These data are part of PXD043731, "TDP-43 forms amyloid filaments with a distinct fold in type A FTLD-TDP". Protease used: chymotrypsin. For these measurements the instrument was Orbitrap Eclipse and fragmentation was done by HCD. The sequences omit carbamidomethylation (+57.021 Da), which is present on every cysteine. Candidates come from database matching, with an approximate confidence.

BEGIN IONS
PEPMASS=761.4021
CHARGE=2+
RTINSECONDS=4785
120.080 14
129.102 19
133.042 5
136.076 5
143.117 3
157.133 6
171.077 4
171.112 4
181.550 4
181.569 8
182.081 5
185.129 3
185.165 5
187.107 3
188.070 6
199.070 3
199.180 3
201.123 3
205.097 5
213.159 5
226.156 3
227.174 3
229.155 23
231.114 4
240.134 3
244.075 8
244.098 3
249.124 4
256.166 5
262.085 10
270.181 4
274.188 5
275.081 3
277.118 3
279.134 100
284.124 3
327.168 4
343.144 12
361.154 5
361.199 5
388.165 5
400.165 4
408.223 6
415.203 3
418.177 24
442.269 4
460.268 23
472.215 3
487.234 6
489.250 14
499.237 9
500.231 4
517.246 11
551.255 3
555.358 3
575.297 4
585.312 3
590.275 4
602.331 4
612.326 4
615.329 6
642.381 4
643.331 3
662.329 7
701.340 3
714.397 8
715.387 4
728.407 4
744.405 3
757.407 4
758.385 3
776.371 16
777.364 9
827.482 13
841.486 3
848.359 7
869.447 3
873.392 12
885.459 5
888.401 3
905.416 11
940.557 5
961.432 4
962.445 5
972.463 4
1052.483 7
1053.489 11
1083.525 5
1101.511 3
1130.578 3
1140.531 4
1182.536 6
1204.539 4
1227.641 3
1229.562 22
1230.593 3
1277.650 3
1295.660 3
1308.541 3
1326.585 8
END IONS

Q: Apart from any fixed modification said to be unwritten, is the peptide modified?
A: No, nothing to report.

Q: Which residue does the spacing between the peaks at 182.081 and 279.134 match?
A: The spacing comes out at 97.053. That corresponds to proline (P), residue mass 97.053.

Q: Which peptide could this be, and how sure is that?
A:
- VKNCIVLIDSTPY (confidence 99%)

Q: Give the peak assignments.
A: 182.081 (y(1)), 279.134 (y(2)), 615.329 (b(5)), 714.397 (b(6)), 827.482 (b(7)), 940.557 (b(8)), 388.165 (int. NCI), 487.234 (int. NCIV), 133.042 (C(cam) immonium), 136.076 (Y immonium)

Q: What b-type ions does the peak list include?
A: b5, b6, b7 and b8.

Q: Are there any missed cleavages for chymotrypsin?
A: Yes, 1: after L7.

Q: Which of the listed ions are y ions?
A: y1 and y2.